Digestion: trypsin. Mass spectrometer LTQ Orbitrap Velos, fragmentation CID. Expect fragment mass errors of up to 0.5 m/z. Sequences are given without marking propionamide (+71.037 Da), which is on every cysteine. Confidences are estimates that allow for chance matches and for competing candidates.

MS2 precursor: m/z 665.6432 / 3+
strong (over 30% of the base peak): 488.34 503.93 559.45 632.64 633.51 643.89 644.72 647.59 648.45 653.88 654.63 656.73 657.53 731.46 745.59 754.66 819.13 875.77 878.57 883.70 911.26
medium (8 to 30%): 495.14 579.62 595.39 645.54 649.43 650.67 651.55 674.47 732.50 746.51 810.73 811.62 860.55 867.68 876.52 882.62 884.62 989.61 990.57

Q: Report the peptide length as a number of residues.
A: The peptide has 18 residues.

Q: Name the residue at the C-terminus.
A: It is arginine (R).

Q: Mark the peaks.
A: {"559.45": "y5", "674.47": "y6", "731.46": "y7", "878.57": "y8", "503.93": "y9 2+", "867.68": "y16 2+", "860.55": "b8", "989.61": "b9", "819.13": "b15 2+", "875.77": "b16 2+", "911.26": "b17 2+", "488.34": "b4 or y4", "745.59": "b14-H2O 2+ or y14-H2O 2+", "754.66": "y14 2+ or b14 2+", "732.50": "y7 isotope", "990.57": "b9 isotope"}

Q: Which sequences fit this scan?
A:
- NM(ox)LLGSDLEQM(ox)GDAELAR [99%]

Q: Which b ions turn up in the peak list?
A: b8, b9, b15, b16 and b17.

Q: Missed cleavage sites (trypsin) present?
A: Missed sites: 0.